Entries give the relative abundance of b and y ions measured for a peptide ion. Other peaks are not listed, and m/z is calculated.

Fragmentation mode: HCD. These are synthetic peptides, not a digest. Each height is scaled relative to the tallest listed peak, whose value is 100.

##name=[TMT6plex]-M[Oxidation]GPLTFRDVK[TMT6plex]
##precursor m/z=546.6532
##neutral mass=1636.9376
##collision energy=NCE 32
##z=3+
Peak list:
373.740,6 <y4++>
376.276,46 <y1>
377.206,10 <b1>
434.227,11 <b2>
447.274,19 <y5++>
475.344,48 <y2>
497.798,5 <y6++>
582.308,18 <b8++>
590.371,55 <y3>
602.866,21 <y8++>
631.377,100 <y9++>
644.364,28 <b4>
745.412,16 <b5>
892.480,4 <b6>
//

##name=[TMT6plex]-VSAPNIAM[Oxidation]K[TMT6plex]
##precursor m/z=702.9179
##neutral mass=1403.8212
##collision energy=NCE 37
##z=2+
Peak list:
329.239,85 <b1>
376.276,43 <y1>
416.271,83 <b2>
459.768,4 <y6++>
487.308,100 <b3>
523.311,9 <y2>
584.361,3 <b4>
594.348,12 <y3>
698.403,28 <b5>
707.432,3 <y4>
811.488,20 <b6>
821.475,1 <y5>
882.525,18 <b7>
918.528,13 <y6>
989.565,2 <y7>
1029.560,1 <b8>
1076.597,7 <y8>
//

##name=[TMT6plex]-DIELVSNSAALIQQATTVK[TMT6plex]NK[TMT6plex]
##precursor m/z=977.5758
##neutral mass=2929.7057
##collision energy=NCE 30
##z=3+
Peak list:
345.197,49 <b1>
376.276,47 <y1>
458.281,16 <b2>
490.319,37 <y2>
574.874,29 <y6++>
587.324,33 <b3>
610.392,18 <y7++>
674.422,33 <y8++>
700.408,57 <b4>
738.451,51 <y9++>
794.993,31 <y10++>
799.476,100 <b5>
847.577,45 <y3>
851.535,12 <y11++>
886.508,31 <b6>
887.054,20 <y12++>
922.572,14 <y13++>
946.645,20 <y4>
1000.551,16 <b7>
1023.110,16 <y15++>
1047.693,35 <y5>
1066.626,65 <y16++>
1116.160,37 <y17++>
1148.740,53 <y6>
1172.702,29 <y18++>
1219.777,43 <y7>
1221.204,20 <b19++>
1229.657,51 <b10>
1293.765,18 <y20++>
1342.742,33 <b11>
1347.836,37 <y8>
1455.826,22 <b12>
1475.895,24 <y9>
//

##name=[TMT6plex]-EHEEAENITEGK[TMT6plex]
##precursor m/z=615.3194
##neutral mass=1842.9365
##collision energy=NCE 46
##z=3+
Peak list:
248.639,30 <b2++>
313.161,64 <b3++>
359.213,45 <b1>
376.276,17 <y1>
377.682,100 <b4++>
413.201,48 <b5++>
433.297,71 <y2>
477.722,13 <b6++>
496.272,82 <b2>
534.743,3 <b7++>
562.340,38 <y3>
625.314,38 <b3>
663.387,49 <y4>
754.357,39 <b4>
776.472,4 <y5>
825.394,17 <b5>
890.514,1 <y6>
954.437,11 <b6>
1068.479,7 <b7>
//

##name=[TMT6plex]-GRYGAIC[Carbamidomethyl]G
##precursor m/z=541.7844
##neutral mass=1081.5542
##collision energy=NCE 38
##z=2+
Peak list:
236.070,100 <y2>
332.192,7 <b4++>
349.154,6 <y3>
367.711,22 <b5++>
424.253,20 <b6++>
443.293,7 <b2>
504.268,23 <b7++>
663.378,6 <b4>
734.415,21 <b5>
847.499,13 <b6>
//